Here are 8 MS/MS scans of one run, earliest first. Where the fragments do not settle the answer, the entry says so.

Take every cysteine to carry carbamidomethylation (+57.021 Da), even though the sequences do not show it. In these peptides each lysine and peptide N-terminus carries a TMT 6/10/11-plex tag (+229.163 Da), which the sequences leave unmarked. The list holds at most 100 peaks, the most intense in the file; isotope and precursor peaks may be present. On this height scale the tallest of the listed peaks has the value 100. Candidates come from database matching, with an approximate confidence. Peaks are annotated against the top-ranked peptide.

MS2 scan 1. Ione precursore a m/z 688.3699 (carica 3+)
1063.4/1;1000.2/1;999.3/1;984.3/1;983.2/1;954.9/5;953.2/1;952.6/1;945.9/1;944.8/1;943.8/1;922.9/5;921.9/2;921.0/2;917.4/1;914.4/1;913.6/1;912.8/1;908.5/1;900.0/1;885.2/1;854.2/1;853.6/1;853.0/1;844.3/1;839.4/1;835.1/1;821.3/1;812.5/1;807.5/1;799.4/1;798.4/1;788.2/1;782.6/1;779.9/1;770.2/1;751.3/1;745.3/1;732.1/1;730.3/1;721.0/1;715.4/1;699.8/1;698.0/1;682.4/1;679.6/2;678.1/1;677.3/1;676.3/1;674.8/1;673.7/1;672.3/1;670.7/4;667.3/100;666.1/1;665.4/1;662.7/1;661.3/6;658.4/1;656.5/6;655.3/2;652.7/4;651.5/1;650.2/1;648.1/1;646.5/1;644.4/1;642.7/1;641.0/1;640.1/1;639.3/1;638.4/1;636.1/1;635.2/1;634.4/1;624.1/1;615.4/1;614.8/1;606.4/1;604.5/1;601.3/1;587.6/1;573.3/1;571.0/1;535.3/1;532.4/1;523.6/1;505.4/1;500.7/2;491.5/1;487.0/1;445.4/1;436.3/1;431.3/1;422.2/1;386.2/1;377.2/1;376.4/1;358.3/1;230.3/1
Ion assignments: -
Candidate: GVNTGGREPNTM[+15.9949]VEK, probability 0.90
Precursor error: -0.2 ppm; From protein: Transport and Golgi organization protein 1 homolog (MIA3, Q5JRA6); Organism: Homo sapiens; Order taken from the database: G1-K15

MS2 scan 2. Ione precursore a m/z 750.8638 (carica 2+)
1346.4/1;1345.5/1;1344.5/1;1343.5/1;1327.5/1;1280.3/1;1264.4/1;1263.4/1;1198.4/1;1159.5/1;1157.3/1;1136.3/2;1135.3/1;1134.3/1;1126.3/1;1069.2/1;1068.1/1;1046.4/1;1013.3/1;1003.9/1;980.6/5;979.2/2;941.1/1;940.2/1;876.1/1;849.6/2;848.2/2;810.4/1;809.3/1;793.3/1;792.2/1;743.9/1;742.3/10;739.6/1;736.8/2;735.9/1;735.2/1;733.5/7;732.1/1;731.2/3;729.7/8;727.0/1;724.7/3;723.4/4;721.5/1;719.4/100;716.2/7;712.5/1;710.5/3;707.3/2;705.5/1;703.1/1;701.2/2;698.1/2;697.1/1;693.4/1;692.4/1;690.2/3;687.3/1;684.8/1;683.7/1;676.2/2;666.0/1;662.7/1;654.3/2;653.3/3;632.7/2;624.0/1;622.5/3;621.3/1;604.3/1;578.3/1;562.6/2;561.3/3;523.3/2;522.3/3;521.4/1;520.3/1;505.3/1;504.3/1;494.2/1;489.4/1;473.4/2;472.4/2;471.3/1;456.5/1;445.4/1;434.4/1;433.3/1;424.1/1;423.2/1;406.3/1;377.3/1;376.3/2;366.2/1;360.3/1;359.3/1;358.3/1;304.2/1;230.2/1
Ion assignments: 622.5 is b4 | 707.3 is a5
Candidate: GFTSLGM[+15.9949]EEER, probability 0.90
Precursor error: +0.1 ppm; From protein: Conserved oligomeric Golgi complex subunit 3 (COG3, Q96JB2); Organism: Homo sapiens; Order taken from the database: G1-S4, L5-R11

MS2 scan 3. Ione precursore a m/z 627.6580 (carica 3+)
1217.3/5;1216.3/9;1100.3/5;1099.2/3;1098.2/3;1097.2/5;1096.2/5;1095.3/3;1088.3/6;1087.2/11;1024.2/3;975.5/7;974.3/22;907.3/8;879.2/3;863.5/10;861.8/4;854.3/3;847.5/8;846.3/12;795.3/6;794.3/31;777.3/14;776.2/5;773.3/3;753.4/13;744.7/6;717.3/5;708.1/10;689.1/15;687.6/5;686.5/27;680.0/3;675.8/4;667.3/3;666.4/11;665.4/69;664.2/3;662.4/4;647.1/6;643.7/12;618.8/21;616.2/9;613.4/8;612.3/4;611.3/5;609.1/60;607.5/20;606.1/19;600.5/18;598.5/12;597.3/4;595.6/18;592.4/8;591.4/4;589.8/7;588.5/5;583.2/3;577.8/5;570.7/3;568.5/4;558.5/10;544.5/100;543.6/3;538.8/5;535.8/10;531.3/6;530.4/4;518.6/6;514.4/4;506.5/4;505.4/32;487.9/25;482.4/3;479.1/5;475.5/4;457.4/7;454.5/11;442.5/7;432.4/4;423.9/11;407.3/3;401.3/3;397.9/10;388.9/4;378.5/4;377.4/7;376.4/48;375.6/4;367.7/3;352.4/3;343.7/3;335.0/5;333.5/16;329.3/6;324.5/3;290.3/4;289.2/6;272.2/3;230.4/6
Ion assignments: 544.5 is b7^2 | 665.4 is y3 | 609.1 is b8^2 | 376.4 is y1 | 505.4 is y2 | 794.3 is y4 | 686.5 is b4 | 487.9 is b6^2 | 974.3 is b6 | 689.1 is b9^2 | 777.3 is y4-NH3 | 753.4 is b10^2 | 846.3 is b5 | 598.5 is y7^2 | 423.9 is b5^2 | 666.4 is y3 M+1 | 454.5 is y5^2 | 397.9 is y4^2 | 558.5 is b3 | 1216.3 is b8 | 907.3 is y5 | 847.5 is b5 M+1 | 377.4 is y1 M+1 | 795.3 is y4 M+1 | 687.6 is b4 M+1 | 1217.3 is b8 M+1 | 506.5 is y2 M+1 | 530.4 is a3 | 662.4 is y8^2
Candidate: NLTQCQLECEK, probability 0.99
Precursor error: -0.8 ppm; From protein: Progesterone-induced-blocking factor 1 (PIBF1, Q8WXW3); Organism: Homo sapiens; Order taken from the database: N1-T3

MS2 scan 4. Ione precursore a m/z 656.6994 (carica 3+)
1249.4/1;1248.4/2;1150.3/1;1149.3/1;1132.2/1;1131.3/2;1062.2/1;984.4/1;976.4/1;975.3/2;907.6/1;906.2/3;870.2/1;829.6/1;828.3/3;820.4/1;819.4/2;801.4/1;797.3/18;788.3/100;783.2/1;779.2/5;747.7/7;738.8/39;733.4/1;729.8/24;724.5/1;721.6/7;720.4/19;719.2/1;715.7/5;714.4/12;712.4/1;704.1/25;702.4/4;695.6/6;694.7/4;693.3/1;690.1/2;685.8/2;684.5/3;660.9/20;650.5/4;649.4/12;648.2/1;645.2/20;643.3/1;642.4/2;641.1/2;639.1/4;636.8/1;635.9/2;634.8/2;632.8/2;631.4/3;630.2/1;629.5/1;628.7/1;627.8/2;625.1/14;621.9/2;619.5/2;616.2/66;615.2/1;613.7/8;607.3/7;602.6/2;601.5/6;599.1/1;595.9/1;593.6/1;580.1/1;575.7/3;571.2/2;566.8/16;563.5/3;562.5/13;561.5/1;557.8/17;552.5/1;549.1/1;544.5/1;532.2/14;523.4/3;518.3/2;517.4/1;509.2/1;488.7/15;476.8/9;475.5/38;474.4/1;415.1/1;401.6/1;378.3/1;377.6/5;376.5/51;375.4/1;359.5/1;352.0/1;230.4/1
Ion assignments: 788.3 is b14-H2O^2 | 616.2 is b10-H2O^2 | 376.5 is y1 | 738.8 is b13-H2O^2 | 475.5 is y2 | 704.1 is b12^2 | 720.4 is y5 | 797.3 is b14^2 | 488.7 is b7^2 or y8-H2O^2 | 532.2 is b8^2 | 625.1 is b10^2 | 562.5 is y3 | 649.4 is y4 | 714.4 is b5 | 747.7 is b13^2 | 601.5 is b4 | 377.6 is y1 M+1 | 650.5 is y4 M+1 | 575.7 is b9^2 | 631.4 is y4-H2O | 563.5 is y3 M+1 | 684.5 is y11^2 | 602.6 is b4 M+1
Candidate: SGNIINM[+15.9949]SSVASSVK, probability 0.99
Precursor error: +0.0 ppm; From protein: Dehydrogenase/reductase SDR family member 6 (BDH2, Q9BUT1); Organism: Homo sapiens; Order taken from the database: S1-I4, N6-S8

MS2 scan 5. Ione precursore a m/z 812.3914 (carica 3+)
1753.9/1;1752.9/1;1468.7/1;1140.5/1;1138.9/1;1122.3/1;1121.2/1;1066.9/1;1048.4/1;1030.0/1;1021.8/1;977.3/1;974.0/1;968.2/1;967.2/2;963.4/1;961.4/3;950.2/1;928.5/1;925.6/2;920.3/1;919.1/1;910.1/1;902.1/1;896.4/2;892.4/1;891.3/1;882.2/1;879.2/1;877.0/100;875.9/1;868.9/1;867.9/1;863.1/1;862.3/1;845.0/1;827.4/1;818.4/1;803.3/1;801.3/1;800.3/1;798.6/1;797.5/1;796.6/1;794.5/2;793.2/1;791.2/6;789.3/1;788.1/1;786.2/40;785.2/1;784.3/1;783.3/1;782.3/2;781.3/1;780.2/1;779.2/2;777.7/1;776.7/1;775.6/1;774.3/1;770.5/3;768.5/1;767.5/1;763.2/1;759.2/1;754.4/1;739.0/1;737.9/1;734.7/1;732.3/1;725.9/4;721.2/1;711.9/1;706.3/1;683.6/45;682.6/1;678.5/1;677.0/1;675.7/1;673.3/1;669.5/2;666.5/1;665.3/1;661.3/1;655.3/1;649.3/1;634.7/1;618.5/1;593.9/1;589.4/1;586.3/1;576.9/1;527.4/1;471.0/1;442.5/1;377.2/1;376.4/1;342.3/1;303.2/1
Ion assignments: 877.0 is b14^2 | 683.6 is y6 | 725.9 is b11-H2O^2 | 961.4 is b7 | 770.5 is b12^2 | 669.5 is b10-H2O^2 | 896.4 is y8
Candidate: EMSADVVCM[+15.9949]SLANVPPGEQR, probability 0.75; or EM[+15.9949]SADVVCMSLANVPPGEQR, probability 0.15
From protein: Splicing factor 3B subunit 3 (SF3B3, Q15393); Organism: Homo sapiens

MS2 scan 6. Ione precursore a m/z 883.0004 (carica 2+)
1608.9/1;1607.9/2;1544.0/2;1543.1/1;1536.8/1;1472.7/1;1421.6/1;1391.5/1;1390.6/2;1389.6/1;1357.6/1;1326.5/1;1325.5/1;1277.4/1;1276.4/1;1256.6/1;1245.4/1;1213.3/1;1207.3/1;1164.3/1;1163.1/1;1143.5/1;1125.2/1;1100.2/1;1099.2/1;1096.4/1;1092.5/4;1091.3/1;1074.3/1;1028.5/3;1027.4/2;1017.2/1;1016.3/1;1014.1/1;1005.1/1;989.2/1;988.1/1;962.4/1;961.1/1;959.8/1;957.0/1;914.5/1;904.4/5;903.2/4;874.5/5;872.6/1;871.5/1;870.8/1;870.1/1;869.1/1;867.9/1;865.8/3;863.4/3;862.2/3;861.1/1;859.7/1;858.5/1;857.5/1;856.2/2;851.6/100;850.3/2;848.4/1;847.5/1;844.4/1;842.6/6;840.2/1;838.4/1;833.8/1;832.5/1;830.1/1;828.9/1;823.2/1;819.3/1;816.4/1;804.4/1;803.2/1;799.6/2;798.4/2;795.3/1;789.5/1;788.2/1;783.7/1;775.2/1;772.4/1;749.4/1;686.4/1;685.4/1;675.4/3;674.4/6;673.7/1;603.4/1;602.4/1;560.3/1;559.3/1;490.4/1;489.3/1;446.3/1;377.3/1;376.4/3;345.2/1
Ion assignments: 903.2 is b6 | 862.2 is y5
Candidate: DTLDNDIM[+15.9949]LIK, probability 0.90
Precursor error: +6.7 ppm; From protein: Trypsin-3 (PRSS3, P35030); Organism: Homo sapiens; Order taken from the database: D1-D6, I7-K11

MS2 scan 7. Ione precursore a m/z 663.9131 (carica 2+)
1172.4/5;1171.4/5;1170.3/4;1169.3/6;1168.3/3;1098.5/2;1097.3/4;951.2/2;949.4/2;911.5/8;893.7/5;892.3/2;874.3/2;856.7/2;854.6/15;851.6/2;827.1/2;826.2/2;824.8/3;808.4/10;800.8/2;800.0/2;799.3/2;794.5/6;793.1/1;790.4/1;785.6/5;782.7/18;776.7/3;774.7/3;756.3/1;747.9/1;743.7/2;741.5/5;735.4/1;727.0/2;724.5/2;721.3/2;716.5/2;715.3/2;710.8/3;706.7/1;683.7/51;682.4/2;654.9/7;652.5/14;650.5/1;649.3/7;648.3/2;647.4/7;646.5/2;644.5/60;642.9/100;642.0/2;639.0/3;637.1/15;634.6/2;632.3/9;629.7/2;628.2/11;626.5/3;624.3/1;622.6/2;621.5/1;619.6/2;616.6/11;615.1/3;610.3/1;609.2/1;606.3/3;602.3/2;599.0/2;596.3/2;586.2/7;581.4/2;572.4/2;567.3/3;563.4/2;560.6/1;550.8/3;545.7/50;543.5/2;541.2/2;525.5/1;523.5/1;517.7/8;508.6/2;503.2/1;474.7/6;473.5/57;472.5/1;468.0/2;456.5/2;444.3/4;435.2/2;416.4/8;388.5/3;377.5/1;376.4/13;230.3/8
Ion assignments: 644.5 is b3 | 473.5 is y2 | 683.7 is y4 | 545.7 is b2 | 782.7 is y5 | 854.6 is b5 | 376.4 is y1 | 616.6 is a3 | 911.5 is y6 | 416.4 is b1 | 893.7 is y6-H2O | 741.5 is b4 | 388.5 is a1 | 626.5 is b3-H2O | 377.5 is y1 M+1
Candidate: WEVPLPK, probability 0.99
Precursor error: +0.3 ppm; From protein: Ribosome biogenesis protein NSA2 homolog (NSA2, O95478); Organism: Homo sapiens; Order taken from the database: none

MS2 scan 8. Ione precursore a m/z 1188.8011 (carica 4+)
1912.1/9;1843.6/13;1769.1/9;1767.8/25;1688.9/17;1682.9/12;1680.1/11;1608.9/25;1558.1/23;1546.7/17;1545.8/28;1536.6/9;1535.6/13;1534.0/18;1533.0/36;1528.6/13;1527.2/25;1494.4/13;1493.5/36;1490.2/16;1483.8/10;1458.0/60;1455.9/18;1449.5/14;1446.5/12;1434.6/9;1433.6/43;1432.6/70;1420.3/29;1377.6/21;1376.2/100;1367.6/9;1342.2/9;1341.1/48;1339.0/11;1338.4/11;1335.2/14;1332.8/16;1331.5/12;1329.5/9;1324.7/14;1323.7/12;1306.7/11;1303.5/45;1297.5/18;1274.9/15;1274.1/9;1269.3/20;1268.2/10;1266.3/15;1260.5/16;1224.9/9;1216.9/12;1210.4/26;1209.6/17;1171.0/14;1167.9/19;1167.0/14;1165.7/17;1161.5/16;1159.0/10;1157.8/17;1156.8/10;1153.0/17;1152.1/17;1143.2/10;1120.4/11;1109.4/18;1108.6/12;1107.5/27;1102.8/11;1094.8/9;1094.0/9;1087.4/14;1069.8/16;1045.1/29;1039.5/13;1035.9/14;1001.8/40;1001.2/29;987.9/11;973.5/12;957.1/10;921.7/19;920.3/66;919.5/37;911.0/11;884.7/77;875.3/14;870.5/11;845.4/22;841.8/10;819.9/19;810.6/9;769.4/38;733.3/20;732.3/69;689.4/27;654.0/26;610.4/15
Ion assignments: 1376.2 is y23^2 | 884.7 is b11^2 | 1432.6 is y12 | 732.3 is y6 | 920.3 is b12^2 | 1458.0 is y24^2 | 1341.1 is b30^3 | 1303.5 is b29^3 | 1433.6 is y12 M+1 | 1001.8 is b13^2 | 769.4 is b9^2 | 1493.5 is y25^2 | 1045.1 is b14^2 | 1420.3 is b20^2 | 1545.8 is y13 | 689.4 is b8^2 | 654.0 is b7^2 | 1767.8 is b11 | 845.4 is y7 | 1377.6 is b8 | 733.3 is y6 M+1 | 819.9 is b10^2 | 1455.9 is b21^2 | 1546.7 is y13 M+1 | 1332.8 is y22^2 | 1274.9 is b18^2 or y32^3 | 610.4 is b6^2 | 1087.4 is y9 | 1535.6 is b22^2 | 1682.9 is y14 | 973.5 is y8 | 1306.7 is b7 | 1224.9 is y20^2 | 1912.1 is y32^2
Candidate: TKLECESACTEAYSQSDEQYACHLGCQNQLPFAELR, probability 0.99
Precursor error: -0.3 ppm; From protein: Transmembrane protein 59 (TMEM59, Q9BXS4); Organism: Homo sapiens; Order taken from the database: T1-E4, C5-E6, Q15-S16, D17-Y20, G25-Q27, P31-R36

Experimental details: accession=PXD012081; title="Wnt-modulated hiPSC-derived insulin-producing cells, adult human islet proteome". The sample was sourced from Homo sapiens. Recorded for this sample: run type: fraction series; material: hiPSC-derived pancreatic endocrine cells and adult pancreatic islets (mixed in TMT pool); extract: basic pH reversed-phase peptide fraction. Proteolysis was carried out with trypsin. The spectra come from Orbitrap Fusion, and fragmentation was by CID. Fragment tolerance: 0.5 m/z.